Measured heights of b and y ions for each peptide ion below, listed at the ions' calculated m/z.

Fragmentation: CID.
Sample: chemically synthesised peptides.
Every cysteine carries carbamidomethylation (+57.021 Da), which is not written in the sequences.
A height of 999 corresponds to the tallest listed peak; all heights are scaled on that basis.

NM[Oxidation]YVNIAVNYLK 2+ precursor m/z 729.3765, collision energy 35
• 260.197 → 30 "y2"
• 262.086 → 290 "b2"
• 423.260 → 130 "y3"
• 425.149 → 330 "b3"
• 524.217 → 280 "b4"
• 537.303 → 539 "y4"
• 598.837 → 30 "y10^2"
• 636.372 → 300 "y5"
• 638.260 → 110 "b5"
• 672.355 → 150 "y11^2"
• 707.409 → 999 "y6"
• 751.344 → 270 "b6"
• 820.493 → 220 "y7"
• 822.381 → 150 "b7"
• 921.450 → 240 "b8"
• 934.536 → 989 "y8"
• 1033.604 → 440 "y9"
• 1035.493 → 100 "b9"
• 1196.667 → 689 "y10"
• 1198.556 → 100 "b10"
• 1311.640 → 110 "b11"

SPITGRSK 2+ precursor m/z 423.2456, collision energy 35
• 147.113 → 20 "y1"
• 185.092 → 150 "b2"
• 234.145 → 20 "y2"
• 274.661 → 10 "y5^2"
• 298.176 → 150 "b3"
• 331.203 → 330 "y6^2"
• 350.193 → 50 "b7^2"
• 379.730 → 609 "y7^2"
• 390.246 → 30 "y3"
• 399.224 → 160 "b4"
• 447.267 → 420 "y4"
• 548.315 → 999 "y5"
• 612.346 → 30 "b6"
• 661.399 → 400 "y6"
• 699.378 → 30 "b7"

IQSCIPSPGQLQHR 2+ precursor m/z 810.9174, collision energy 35
• 242.150 → 10 "b2"
• 312.178 → 20 "y2"
• 329.182 → 10 "b3"
• 440.236 → 20 "y3"
• 461.746 → 10 "y8^2"
• 489.213 → 50 "b4"
• 510.273 → 60 "y9^2"
• 553.320 → 30 "y4"
• 566.815 → 10 "y10^2"
• 602.297 → 70 "b5"
• 646.830 → 10 "y11^2"
• 681.379 → 40 "y5"
• 690.346 → 170 "y12^2"
• 738.401 → 20 "y6"
• 754.375 → 20 "y13^2"
• 786.381 → 30 "b7"
• 835.453 → 190 "y7"
• 922.485 → 40 "y8"
• 1019.538 → 999 "y9"
• 1068.514 → 10 "b10"
• 1132.622 → 50 "y10"
• 1181.598 → 10 "b11"
• 1292.653 → 20 "y11"
• 1309.657 → 10 "b12"
• 1379.685 → 40 "y12"
• 1446.716 → 30 "b13"